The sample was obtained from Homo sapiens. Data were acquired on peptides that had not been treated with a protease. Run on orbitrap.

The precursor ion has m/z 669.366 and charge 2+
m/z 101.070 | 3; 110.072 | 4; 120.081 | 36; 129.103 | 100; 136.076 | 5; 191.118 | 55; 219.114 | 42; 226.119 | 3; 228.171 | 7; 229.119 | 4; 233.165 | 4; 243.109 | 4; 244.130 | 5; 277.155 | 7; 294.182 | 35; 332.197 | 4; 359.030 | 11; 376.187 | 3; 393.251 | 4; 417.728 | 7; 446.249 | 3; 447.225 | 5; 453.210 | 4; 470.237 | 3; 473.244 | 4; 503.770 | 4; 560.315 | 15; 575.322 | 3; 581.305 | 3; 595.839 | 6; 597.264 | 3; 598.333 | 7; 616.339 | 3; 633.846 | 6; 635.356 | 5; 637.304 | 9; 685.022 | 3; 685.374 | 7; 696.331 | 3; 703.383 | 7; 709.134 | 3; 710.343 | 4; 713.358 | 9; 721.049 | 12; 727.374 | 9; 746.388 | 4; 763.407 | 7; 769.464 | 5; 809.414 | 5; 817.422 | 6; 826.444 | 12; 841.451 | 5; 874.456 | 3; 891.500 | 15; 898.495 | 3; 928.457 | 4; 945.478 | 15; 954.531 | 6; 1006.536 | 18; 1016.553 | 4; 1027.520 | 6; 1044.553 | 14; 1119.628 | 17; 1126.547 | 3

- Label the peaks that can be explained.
  imm(Q) at 101.070; imm(F) at 120.081; a2+ at 191.118; b2+ at 219.114; VK internal at 228.171; LD internal at 229.119; QN internal at 243.109; DK internal at 244.130; y2-NH3+ at 277.155; y2+ at 294.182; b3+ at 332.197; FLD internal at 376.187; y3+ at 393.251; y7++ at 446.249; b4+ at 447.225; QNQV internal at 470.237; b8++ at 473.244; y8++ at 503.770; y9++ at 560.315; b5+ at 575.322; y10++ at 633.846; y5+ at 635.356; b6-H2O+ at 685.374; b6+ at 703.383; y6-NH3+ at 746.388; y6+ at 763.407; b7+ at 817.422; y7+ at 891.500; b8-NH3+ at 928.457; b8+ at 945.478; y8+ at 1006.536; a9+ at 1016.553; b9-NH3+ at 1027.520; b9+ at 1044.553; y9+ at 1119.628

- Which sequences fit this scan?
  AFLDKQNQVKF, 0.99

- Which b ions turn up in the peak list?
  b2, b3, b4, b5, b6, b7, b8 and b9.

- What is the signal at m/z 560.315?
  The peak at m/z 560.315 is assigned to y9++, which represents the last 9 residues (LDKQNQVKF), charge 2+.

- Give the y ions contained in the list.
  y2, y3, y5, y6, y7, y8, y9 and y10.

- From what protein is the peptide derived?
  Integrin alpha-4 (ITGA4, P13612), residues 237 to 247.